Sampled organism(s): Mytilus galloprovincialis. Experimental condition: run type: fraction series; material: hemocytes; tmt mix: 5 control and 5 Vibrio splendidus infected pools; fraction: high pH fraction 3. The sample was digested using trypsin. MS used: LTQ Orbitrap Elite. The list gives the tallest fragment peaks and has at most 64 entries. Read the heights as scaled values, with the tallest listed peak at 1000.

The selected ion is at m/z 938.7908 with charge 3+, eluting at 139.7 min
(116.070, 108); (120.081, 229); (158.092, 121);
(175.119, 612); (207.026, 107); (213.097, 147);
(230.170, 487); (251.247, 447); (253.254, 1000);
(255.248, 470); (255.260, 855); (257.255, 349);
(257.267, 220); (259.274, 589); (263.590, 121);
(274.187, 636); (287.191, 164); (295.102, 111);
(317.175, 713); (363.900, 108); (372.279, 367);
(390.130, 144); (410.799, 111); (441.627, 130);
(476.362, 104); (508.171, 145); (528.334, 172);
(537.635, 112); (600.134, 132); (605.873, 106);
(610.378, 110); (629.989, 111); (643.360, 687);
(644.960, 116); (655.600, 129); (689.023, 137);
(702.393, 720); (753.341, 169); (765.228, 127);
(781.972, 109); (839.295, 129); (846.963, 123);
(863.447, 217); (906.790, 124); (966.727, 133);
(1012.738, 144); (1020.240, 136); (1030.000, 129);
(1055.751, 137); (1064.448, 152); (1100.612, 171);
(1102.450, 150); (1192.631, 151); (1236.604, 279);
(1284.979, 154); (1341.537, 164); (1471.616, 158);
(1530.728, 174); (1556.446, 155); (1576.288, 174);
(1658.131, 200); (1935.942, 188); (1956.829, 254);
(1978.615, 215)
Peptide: [TMT6plex]-GIQDYGVDRESEFQSGDLWEVR
Assignment confidence: strong, 90%
Formula: C120[13C]4H185N32[15N]O42; Theoretical neutral mass: 2813.3459 Da; Mass error: +1.6 ppm; Explained intensity: 30%; Cleavages seen: 8 of 21; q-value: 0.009; Observed mass: 2813.351 Da; Stretches of unproven order: I2-Q3, Y5-G6, V7-E12, F13-D17, L18-E20
Fragment ions: {"y5": 702.393, "b4": 643.360, "y2": 274.187, "y1": 175.119, "whole tag": 230.170, "a2": 372.279, "y10": 1236.604, "F immonium": 120.081, "b6": 863.447, "b3": 528.334, "b1": 287.191, "y1-NH3": 158.092}